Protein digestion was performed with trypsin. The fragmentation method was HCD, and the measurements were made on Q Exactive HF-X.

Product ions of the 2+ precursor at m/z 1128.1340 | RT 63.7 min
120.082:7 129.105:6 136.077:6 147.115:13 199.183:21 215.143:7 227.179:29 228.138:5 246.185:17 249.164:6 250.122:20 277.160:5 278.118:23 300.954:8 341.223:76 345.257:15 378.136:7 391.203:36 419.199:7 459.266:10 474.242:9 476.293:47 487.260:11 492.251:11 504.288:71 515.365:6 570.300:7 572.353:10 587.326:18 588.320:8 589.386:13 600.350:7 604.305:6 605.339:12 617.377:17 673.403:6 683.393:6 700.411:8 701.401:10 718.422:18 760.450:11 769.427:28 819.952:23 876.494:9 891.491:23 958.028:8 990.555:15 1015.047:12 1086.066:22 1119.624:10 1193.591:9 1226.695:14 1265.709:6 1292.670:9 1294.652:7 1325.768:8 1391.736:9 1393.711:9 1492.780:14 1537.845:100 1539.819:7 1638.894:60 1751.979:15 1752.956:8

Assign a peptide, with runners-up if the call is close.
1. LLNYITPDVVHVMMNGIVVK [near certain]

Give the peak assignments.
147.12 y1
246.19 y2
345.26 y3
515.37 y5
760.45 y7
891.49 y8
990.56 y9
1226.70 y11
1325.77 y12
1537.85 y14
769.43 y14++
1638.89 y15
819.95 y15++
1751.98 y16
876.49 y16++
958.03 y17++
1015.05 y18++
227.18 b2
341.22 b3
504.29 b4
617.38 b5
718.42 b6
1265.71 b11
129.11 y1-H2O
605.34 y11-NH3++
487.26 b4-NH3
600.35 b5-NH3
700.41 b6-H2O
701.40 b6-NH3
199.18 a2
476.29 a4
1119.62 prec-NH3++
215.14 int(IT)
228.14 int(LN)
249.16 int(YI-CO)
250.12 int(NY-CO)
277.16 int(YI)
278.12 int(NY)
391.20 int(LNY)
492.25 int(NYIT)
136.08 imm. Y

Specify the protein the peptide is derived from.
Fe-S cluster assembly ATPase SufC (sufC, A0A2R8A2W2, Carnobacterium divergens), residues 207 to 226.

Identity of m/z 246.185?
What appears at m/z 246.185 is y2, namely the last 2 residues (VK), charge 1+.